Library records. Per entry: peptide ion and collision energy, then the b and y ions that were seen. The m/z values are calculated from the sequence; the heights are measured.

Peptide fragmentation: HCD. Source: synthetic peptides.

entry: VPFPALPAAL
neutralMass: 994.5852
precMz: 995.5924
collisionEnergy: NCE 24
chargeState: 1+
mass_to_charge: [197.13, 203.14, 274.18, 344.20, 371.23, 441.25, 484.31, 512.29, 625.37, 652.40, 722.42, 793.46, 799.47, 864.50, 896.52]
I: [7, 2, 1, 23, 151, 12, 43, 60, 999, 305, 21, 73, 73, 163, 34]
label: ["b2", "y2", "y3", "b3", "y4", "b4", "y5", "b5", "b6", "y7", "b7", "b8", "y8", "b9", "y9"]

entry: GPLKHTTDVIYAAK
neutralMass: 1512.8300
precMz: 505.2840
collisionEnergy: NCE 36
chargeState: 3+
mass_to_charge: [147.11, 155.08, 218.15, 226.63, 267.16, 268.17, 283.17, 289.19, 317.69, 368.21, 396.26, 425.72, 452.25, 475.26, 531.80, 533.32, 559.80, 565.33, 613.33, 623.84, 634.37, 664.40, 680.39, 735.41, 779.43, 850.44, 880.48, 949.51, 981.53, 1062.59, 1118.58]
I: [655, 505, 642, 11, 74, 117, 17, 607, 119, 59, 75, 524, 999, 340, 142, 58, 121, 499, 41, 23, 65, 193, 20, 17, 247, 165, 148, 237, 125, 99, 42]
label: ["y1", "b2", "y2", "y4^2", "b5^2", "b3", "y5^2", "y3", "b6^2", "b7^2", "b4", "b8^2", "y4", "b9^2", "b10^2", "b5", "y10^2", "y5", "b11^2", "y11^2", "b6", "y6", "y12^2", "b7", "y7", "b8", "y8", "b9", "y9", "b10", "y10"]

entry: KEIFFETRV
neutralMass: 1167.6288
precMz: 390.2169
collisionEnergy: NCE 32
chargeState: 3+
mass_to_charge: [118.09, 258.14, 371.23, 375.24, 504.28, 518.30, 651.35, 665.37]
I: [257, 212, 395, 999, 900, 433, 262, 65]
label: ["y1", "b2", "b3", "y3", "y4", "b4", "y5", "b5"]

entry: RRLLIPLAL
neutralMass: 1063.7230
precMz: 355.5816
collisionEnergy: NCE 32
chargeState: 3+
mass_to_charge: [132.10, 157.11, 203.14, 213.65, 270.19, 326.73, 375.26, 426.29, 431.80, 467.32, 539.38, 652.46, 749.51, 862.60]
I: [470, 42, 143, 83, 238, 662, 999, 14, 460, 76, 51, 156, 46, 36]
label: ["y1", "b2^2", "y2", "b3^2", "b4^2", "b5^2", "b6^2", "b3", "b7^2", "b8^2", "b4", "b5", "b6", "b7"]